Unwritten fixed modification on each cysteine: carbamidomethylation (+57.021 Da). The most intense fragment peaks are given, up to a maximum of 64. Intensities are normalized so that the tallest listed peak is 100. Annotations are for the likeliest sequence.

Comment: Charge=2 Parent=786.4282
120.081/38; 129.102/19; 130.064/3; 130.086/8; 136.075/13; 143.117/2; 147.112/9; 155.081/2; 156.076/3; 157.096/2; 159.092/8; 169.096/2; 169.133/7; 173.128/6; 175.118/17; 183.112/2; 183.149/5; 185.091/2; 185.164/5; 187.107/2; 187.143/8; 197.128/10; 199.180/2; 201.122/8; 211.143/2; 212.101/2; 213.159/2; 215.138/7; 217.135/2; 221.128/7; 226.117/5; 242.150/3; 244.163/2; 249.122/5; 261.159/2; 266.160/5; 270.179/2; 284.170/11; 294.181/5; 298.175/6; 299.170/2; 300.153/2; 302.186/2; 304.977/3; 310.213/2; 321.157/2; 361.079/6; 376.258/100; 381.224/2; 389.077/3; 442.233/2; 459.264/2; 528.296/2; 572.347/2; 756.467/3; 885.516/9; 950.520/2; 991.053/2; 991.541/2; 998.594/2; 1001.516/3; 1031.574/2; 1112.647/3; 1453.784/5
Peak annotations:
175.118	y1 +R
459.264	y4 +VAN
572.347	y5 +L
756.467	y7 +AL
885.516	y8 +E
998.594	y9 +L
1112.647	y10 +N
201.122	b2 +IS
442.233	y4-17
183.112	b2-18
173.128	a2
Peptide call: ISMQNLEALLVANR
Confidence: 90%
Modified residues: none
Chemical formula: C67H118N20O21S
Monoisotopic mass: 1570.8501 Da
Mass error: -5.3 ppm
Intensity explained: 14%
Bond coverage: 8 of 13
Protein: Testis-specific gene 10 protein (Tsga10, Q6NY15)
Protein positions: 562-575
Species: Mus musculus
Measured neutral mass: 1570.842 Da
Stretches of unproven order: I1-S2, M3-Q4, A8-L9, V11-N13

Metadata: Sample: Mus musculus. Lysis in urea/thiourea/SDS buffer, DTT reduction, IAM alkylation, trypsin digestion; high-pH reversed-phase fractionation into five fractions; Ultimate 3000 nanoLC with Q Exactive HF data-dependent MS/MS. Conditions of this sample: material: male germ cells; fraction: fraction 5. The proteins were cleaved with trypsin. Instrument: Q Exactive HF, HCD.